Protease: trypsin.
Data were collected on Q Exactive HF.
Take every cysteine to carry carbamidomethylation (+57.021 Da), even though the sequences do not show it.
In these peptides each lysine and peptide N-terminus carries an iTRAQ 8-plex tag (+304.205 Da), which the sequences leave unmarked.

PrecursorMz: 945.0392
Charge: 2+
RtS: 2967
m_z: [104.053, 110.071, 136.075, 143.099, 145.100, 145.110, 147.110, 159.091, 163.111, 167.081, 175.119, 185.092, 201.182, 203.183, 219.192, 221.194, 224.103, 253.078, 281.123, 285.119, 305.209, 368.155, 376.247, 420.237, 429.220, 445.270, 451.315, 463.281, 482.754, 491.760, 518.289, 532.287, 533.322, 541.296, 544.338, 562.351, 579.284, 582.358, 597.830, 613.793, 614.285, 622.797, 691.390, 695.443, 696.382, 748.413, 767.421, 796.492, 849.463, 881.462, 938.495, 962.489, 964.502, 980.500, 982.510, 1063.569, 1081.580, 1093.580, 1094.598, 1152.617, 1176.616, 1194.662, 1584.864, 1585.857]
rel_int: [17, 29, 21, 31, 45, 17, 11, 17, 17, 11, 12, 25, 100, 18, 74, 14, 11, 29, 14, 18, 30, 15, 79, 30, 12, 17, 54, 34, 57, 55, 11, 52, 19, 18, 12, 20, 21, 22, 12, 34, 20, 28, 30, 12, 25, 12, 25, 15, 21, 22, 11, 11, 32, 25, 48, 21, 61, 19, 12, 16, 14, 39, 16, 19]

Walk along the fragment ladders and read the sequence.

Precursor: m/z 945.0392; charge: 2+; neutral mass: 1888.064 Da.

y series (read from the C-terminus; start 19.018, water plus a proton):
y1 451.315: +432.297 = K(+304.21)
y2 582.358: +131.043 = M
y3 695.443: +113.085 = L/I
y4 796.492: +101.049 = T
From the end of the y ladder to the whole peptide (MH+): 1092.58 = unidentified residues

Start at 1.007 (a proton) and follow the b series from the N-terminus:
b1 376.247: +375.240 = A with the terminal +304.21
b2 463.281: +87.034 = S
b3 562.351: +99.070 = V
b4 691.390: +129.039 = E
b5 748.413: +57.023 = G
b6 849.463: +101.050 = T
b7 980.500: +131.037 = M
b8 1093.580: +113.080 = L/I

Spectrum assigned to ASVEGTMITLMK (calc. 1888.062 Da). The mass differences alone cannot distinguish L from I.

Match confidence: almost certain, 99%
Fragment matches:
104.05 imm M
376.25 b1
445.27 b2-18
451.32 y1
463.28 b2
544.34 b3-18
562.35 b3
582.36 y2
691.39 b4
695.44 y3
748.41 b5
796.49 y4
849.46 b6
962.49 b7-18
980.50 b7
1093.58 b8
1176.62 b9-18